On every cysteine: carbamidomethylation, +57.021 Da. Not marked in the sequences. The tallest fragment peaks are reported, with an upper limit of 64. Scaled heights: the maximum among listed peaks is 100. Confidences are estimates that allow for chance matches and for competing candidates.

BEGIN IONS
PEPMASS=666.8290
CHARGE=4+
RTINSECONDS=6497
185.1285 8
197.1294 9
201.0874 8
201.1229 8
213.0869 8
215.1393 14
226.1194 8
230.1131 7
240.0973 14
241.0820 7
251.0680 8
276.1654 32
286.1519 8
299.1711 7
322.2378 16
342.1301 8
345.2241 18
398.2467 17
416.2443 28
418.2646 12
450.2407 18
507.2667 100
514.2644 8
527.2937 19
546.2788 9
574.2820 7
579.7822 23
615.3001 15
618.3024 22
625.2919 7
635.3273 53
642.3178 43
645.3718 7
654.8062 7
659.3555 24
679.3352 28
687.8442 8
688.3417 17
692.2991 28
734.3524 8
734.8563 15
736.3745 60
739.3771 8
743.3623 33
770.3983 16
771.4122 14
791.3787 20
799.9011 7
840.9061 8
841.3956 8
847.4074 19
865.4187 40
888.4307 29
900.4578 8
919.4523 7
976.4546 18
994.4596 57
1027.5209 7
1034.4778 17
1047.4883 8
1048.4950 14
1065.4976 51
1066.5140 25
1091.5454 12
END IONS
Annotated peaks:
* 185.13 = internal LA
* 201.09 = internal AE
* 230.11 = internal TQ
* 286.15 = y2-NH3
* 398.25 = b3
* 450.24 = y3
* 507.27 = y4
* 514.26 = b8²⁺
* 527.29 = b4
* 579.78 = b9²⁺
* 615.30 = b10²⁺
* 618.30 = y5-NH3
* 625.29 = b5-NH3
* 635.33 = y5
* 642.32 = b5
* 679.34 = b11²⁺
* 734.35 = b12-H2O²⁺
* 734.86 = b12-NH3²⁺
* 736.37 = y6
* 743.36 = b12²⁺
* 791.38 = b13-NH3²⁺
* 799.90 = b13²⁺
* 847.41 = y7-H2O
* 865.42 = y7
* 888.43 = p³⁺
* 976.45 = y8-H2O
* 994.46 = y8
* 1027.52 = b8
* 1047.49 = y9-H2O
* 1048.50 = y9-H2O+i
* 1065.50 = y9
What it could be:
#1 RLQEDKEQMAQQLAEETQGFQR selected as M+1 (90%)
Elemental formula: C110H179N35O40S
Theoretical neutral mass: 2662.2769 Da
Backbone bonds with an ion: 15 of 21
Species: Homo sapiens
Measured neutral mass: 2663.287 Da (M+1 peak)
Stretches of unproven order: R1-Q3, K6-Q8, F20-R22

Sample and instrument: Taxon: Homo sapiens. Peptides were produced with trypsin as the protease. Peptides were fragmented with HCD.